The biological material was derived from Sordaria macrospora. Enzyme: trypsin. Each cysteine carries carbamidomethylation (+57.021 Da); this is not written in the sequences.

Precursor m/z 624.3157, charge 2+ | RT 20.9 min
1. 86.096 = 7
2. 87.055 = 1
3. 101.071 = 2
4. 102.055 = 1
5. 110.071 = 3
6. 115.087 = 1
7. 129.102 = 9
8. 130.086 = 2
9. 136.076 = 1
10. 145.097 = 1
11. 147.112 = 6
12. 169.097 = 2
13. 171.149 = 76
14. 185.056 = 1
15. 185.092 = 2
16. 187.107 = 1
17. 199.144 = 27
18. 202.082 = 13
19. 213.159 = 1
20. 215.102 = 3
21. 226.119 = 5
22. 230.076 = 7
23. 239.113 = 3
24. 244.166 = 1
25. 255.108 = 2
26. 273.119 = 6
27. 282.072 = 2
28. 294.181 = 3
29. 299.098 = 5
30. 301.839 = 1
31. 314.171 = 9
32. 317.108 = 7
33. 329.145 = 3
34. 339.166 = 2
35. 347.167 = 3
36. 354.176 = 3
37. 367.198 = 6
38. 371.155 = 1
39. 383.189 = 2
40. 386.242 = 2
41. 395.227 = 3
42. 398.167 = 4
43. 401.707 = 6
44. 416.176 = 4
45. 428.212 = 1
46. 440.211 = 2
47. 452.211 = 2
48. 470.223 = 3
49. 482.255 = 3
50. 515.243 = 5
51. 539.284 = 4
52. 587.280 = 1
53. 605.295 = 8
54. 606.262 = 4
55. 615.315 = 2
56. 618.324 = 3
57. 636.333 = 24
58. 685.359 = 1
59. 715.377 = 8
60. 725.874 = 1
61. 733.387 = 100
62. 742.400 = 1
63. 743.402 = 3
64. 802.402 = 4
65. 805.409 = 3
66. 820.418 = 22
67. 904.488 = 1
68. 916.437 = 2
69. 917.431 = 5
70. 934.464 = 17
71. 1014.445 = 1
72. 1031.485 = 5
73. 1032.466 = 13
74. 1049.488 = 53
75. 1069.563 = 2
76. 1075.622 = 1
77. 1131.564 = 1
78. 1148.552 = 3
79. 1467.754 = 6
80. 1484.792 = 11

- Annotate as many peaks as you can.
  147.11 y1+; 294.18 y2+; 395.23 y3+; 482.26 y4+; 539.28 y5+; 636.33 y6+; 733.39 y7+; 367.20 y7++; 820.42 y8+; 934.46 y9+; 1049.49 y10+; 1148.55 y11+; 199.14 b2+; 314.17 b3+; 428.21 b4+; 515.24 b5+; 129.10 y1-H2O+; 130.09 y1-NH3+; 618.32 y6-H2O+; 715.38 y7-H2O+; 802.40 y8-H2O+; 401.71 y8-H2O++; 917.43 y9-NH3+; 1031.49 y10-H2O+; 1032.47 y10-NH3+; 171.15 a2+; 615.32 p-H2O++; 185.09 internal-SP; 187.11 internal-VD-CO; 202.08 internal-NS; 215.10 internal-VD; 230.08 internal-DN; 299.10 internal-DNS-H2O; 317.11 internal-DNS; 329.15 internal-VDN; 339.17 internal-SPPG; 416.18 internal-VDNS; 440.21 internal-PPGST; 587.28 internal-PPGSTF; 87.06 Imm-N

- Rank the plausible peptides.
  * VVDNSPPGSTFK | 99%

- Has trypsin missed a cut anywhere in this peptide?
  No site was missed.

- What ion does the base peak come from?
  At m/z 733.387 the ion is y7+, which denotes the last 7 residues (PPGSTFK), charge 1+.